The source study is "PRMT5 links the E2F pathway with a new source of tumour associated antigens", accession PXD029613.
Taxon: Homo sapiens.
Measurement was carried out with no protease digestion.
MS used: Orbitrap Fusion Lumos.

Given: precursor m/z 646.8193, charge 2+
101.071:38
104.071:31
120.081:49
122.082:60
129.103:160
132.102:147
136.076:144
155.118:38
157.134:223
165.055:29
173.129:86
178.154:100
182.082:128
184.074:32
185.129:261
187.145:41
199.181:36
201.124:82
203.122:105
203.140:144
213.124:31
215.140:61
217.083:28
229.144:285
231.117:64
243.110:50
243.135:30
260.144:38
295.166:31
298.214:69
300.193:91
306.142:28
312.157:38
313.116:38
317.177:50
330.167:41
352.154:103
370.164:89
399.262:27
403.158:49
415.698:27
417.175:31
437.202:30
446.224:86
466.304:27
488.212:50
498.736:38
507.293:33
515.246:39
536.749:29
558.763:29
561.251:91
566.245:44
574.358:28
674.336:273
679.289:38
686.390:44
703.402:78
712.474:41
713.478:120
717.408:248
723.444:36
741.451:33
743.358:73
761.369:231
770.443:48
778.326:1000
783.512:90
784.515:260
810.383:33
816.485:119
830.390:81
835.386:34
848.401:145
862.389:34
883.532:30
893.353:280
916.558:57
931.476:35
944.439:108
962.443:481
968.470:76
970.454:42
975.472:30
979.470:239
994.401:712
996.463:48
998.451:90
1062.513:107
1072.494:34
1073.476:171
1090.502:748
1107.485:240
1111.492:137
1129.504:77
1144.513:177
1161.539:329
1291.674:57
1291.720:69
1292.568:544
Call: KMWDLSSNQAI
Estimated confidence: 0.99
Competing matches: n/a
Calculated monoisotopic mass: 1291.6231 Da
Precursor error: +0.8 ppm
Bonds covered: 9 of 10
Protein's organism: Homo sapiens
Stretches of unproven order: K1-M2
Annotated peaks:
132.102 → y1
203.140 → y2
260.144 → b2
446.224 → b3
561.251 → b4
674.336 → b5
761.369 → b6
848.401 → b7
962.443 → b8
1090.502 → b9
1161.539 → b10
185.129 → y2-H2O
515.246 → y5-NH3
743.358 → b6-H2O
830.390 → b7-H2O
415.698 → b7-H2O^2
944.439 → b8-H2O
1072.494 → b9-H2O
1073.476 → b9-NH3
536.749 → b9-H2O^2
1144.513 → b10-NH3
1062.513 → a9
417.175 → int(SSNQ)
101.071 → immonium Q